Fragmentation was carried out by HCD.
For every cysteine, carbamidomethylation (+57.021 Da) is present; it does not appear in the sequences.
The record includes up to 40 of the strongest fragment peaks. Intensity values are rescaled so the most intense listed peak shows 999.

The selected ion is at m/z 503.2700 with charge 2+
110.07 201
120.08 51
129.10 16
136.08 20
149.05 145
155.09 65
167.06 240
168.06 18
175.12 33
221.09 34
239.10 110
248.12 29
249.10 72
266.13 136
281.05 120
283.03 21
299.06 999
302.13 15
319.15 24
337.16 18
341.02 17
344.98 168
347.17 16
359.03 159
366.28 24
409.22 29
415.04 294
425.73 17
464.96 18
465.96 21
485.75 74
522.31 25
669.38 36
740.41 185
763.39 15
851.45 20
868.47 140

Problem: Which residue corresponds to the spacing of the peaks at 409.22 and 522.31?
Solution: Spacing 113.09 -> leucine or isoleucine (L/I), residue mass 113.08.

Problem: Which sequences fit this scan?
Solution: HQAFISFR
ID confidence: confident, 99%
Also possible: none close

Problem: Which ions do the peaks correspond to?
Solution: 175.12 y1; 409.22 y3; 522.31 y4; 669.38 y5; 740.41 y6; 868.47 y7; 266.13 b2; 337.16 b3; 851.45 y7-17; 425.73 y7-18(2+); 248.12 b2-18; 249.10 b2-17; 319.15 b3-18; 347.17 internal-QAF; 110.07 imm H; 120.08 imm F

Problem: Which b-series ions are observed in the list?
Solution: b2 and b3.